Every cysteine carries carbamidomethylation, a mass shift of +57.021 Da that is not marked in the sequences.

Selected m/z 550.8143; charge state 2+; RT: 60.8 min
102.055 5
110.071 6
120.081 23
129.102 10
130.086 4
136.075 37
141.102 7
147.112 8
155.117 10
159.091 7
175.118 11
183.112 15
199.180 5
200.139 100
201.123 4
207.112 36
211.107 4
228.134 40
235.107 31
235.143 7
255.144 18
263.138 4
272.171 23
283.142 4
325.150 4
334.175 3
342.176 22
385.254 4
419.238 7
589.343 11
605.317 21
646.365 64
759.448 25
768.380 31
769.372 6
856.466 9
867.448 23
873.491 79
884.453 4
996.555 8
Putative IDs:
1. NINLGGFIPR: 99%
Modified residues: none; Chemical formula: C50H81N15O13; Calculated monoisotopic mass: 1099.6138 Da; Error: +0.2 ppm; Matched intensity: 59%; Bonds covered: 7 of 9; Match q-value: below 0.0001; Observed mass: 1099.614 Da; Residues the ladder does not order: N1-I2, G6-F7
Annotated peaks: imm(F) 120.08; y1 175.12; a2 200.14; b2-NH3 211.11; b2 228.13; y2-NH3 255.14; y2 272.17; b3-NH3 325.15; b3 342.18; y3 385.25; y5 589.34; y6 646.37; y7 759.45; y8-NH3 856.47; y8 873.49

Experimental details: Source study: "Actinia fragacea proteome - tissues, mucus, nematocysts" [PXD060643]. Source organism: Actinia fragacea. Sample conditions: material: nematocysts; extract: SDT buffer protein extract, trypsin digest. Digestion protease: trypsin. Instrument used: Q Exactive HF.